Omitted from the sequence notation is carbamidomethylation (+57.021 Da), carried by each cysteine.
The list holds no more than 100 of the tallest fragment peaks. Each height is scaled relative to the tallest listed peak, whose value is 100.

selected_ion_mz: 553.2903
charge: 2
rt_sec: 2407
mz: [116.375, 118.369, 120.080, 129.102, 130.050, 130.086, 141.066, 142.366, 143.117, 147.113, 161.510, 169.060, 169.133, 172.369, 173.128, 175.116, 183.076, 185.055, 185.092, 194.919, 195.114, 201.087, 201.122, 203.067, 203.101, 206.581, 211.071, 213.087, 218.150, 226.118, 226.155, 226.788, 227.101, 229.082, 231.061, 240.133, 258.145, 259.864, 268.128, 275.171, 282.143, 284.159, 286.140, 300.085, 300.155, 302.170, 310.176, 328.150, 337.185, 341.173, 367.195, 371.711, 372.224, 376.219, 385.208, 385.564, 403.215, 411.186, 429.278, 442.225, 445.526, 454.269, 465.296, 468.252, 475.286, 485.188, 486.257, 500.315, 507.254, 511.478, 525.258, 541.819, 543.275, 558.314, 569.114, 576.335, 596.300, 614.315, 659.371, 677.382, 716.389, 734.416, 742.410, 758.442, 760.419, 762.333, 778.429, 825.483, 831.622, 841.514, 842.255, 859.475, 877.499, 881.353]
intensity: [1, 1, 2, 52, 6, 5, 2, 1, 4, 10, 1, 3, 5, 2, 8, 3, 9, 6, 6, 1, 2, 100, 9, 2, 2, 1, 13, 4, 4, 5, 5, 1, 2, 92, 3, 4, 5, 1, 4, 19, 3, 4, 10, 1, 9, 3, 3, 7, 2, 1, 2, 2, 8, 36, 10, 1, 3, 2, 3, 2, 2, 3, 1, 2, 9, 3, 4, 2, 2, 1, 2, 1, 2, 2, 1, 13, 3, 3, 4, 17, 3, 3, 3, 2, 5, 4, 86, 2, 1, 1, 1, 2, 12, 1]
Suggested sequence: (ac)-DAVTTTVTGAK
ID confidence: 99%
PTMs: acetylation on the N-terminus
Formula: C46H80N12O19
Error: -0.2 ppm
Share of listed intensity explained: 74%
Bonds covered: 9 of 10
Marked peaks: 129.102 is y1-18, 130.050 is a1, 130.086 is y1-17, 147.113 is y1, 185.092 is int(TT-18), 201.087 is a2, 201.122 is y2-17, 203.101 is int(TT), 211.071 is b2-18, 218.150 is y2, 229.082 is b2, 258.145 is y3-17, 275.171 is y3, 284.159 is int(VTT-18), 300.155 is a3, 302.170 is int(VTT), 328.150 is b3, 376.219 is y4, 403.215 is int(VTTT), 411.186 is b4-18, 475.286 is y5, 576.335 is y6, 659.371 is y7-18, 677.382 is y7, 760.419 is y8-18, 778.429 is y8, 877.499 is y9

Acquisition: The analysed material came from Homo sapiens. Digestion: trypsin. Spectra were acquired by HCD fragmentation.